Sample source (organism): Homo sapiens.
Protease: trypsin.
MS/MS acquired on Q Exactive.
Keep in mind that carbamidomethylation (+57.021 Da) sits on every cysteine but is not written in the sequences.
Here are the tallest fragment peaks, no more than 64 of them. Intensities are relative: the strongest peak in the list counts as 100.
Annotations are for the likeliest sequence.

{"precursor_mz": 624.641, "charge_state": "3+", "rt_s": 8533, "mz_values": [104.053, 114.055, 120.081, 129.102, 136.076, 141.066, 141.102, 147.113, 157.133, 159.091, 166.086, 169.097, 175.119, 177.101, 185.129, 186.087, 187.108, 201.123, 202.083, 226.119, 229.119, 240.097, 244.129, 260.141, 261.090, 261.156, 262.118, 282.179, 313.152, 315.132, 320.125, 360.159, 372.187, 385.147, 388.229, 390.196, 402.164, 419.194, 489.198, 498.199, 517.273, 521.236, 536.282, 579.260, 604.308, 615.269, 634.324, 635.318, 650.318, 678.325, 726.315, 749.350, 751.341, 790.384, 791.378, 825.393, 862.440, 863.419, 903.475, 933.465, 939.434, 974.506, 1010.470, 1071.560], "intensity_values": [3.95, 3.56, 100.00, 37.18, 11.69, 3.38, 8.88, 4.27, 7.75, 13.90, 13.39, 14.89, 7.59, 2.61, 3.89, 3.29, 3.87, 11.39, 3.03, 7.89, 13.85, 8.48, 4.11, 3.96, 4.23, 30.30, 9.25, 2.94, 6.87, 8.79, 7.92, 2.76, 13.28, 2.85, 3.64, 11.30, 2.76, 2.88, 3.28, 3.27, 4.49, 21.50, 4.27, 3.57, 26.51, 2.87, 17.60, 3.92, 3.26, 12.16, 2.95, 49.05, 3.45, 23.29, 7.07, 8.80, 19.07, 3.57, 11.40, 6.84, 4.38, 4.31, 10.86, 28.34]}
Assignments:
y(1) +K	147.113
y(2) +N	261.156
y(3) +E	390.196
y(4) +M	521.236
y(5) +L	634.324
y(6) +D	749.350
y(7) +L	862.440
y(8) +A	933.465
b(2) +MK	260.141
b(5) +GFD	579.260
b(6) +V	678.325
b(7) +F	825.393
b(8) +N	939.434
b(9) +A	1010.470
y(1)-H2O	129.102
y(2)-NH3	244.129
y(3)-H2O	372.187
internal-AL-CO	157.133
internal-AL	185.129
internal-NA	186.087
internal-LD-CO	201.123
internal-LD	229.119
internal-ME	261.090
internal-FN	262.118
internal-GFD	320.125
internal-DLM	360.159
internal-DLME	489.198
M immonium	104.053
F immonium	120.081
Putative peptide: MKGFDVFNALDLMENK
Probability correct: 99%
PTMs: none; Elemental formula: C83H130N20O25S2; Calculated mass: 1870.8957 Da; Intensity explained: 62%; Protein: Glycylpeptide N-tetradecanoyltransferase 1 (NMT1, P30419); Protein positions: 444-459; Species: Homo sapiens; Measured neutral mass: 1870.901 Da